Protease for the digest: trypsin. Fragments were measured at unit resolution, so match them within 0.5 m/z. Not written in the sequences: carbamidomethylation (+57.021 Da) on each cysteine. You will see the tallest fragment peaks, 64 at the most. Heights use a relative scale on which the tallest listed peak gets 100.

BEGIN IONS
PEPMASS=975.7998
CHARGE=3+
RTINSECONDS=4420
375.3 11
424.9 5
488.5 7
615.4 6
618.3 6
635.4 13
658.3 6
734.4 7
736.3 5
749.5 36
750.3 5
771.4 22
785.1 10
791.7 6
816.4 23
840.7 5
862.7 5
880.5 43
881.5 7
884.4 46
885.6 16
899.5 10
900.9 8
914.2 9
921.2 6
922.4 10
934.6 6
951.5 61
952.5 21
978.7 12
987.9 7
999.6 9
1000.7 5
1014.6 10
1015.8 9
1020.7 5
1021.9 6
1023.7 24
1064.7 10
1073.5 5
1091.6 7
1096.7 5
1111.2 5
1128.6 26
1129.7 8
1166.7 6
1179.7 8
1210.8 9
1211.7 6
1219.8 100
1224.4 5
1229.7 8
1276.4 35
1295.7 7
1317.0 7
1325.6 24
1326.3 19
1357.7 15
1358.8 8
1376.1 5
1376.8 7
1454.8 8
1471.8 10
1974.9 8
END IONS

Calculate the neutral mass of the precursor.
(m/z − 1.00728) × 3 = 2924.378 Da.

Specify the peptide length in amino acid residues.
A total of 26 residues.

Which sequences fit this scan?
(-17.03)-QPAAVHALIDETQNCDDIAMNFLVTR [high]

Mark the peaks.
375.3 → y3 +VTR
488.5 → y4 +L
635.4 → y5 +F
749.5 → y6 +N
880.5 → y7 +M
951.5 → y8 +A
1064.7 → y9 +I
1179.7 → y10 +D
1454.8 → y12 +CD
785.1 → y13(2+) +N
899.5 → y15(2+) +TQ
658.3 → b7
771.4 → b8 +L
884.4 → b9 +I
999.6 → b10 +D
1128.6 → b11 +E
615.4 → b12(2+) +T
1357.7 → b13 +Q
1471.8 → b14 +N
736.3 → b14(2+)
816.4 → b15(2+) +C
1974.9 → b18 +DDI
987.9 → b18(2+)
1023.7 → b19(2+) +A
1219.8 → b22(2+) +MNF
1276.4 → b23(2+) +L
1325.6 → b24(2+) +V
1376.1 → b25(2+) +T
618.3 → y5-NH3
934.6 → y8-NH3
922.4 → b17-H2O(2+)
1014.6 → b19-H2O(2+)
1210.8 → b22-H2O(2+)
1229.7 → b12 or y21-H2O(2+)
881.5 → y7 iso1
885.6 → b9 iso1
952.5 → y8 iso1
1000.7 → b10 iso1
1129.7 → b11 iso1
1358.8 → b13 iso1

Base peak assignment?
At m/z 1219.8: b22(2+), corresponding to the first 22 residues (QPAAVHALIDETQNCDDIAMNF), charge 2+.

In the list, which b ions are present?
b7, b8, b9, b10, b11, b12, b13, b14, b15, b18, b19, b22, b23, b24 and b25.

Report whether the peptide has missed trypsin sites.
Zero missed sites.

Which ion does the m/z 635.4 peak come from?
m/z 635.4 is assigned as y5, that is, the last 5 residues (FLVTR), charge 1+.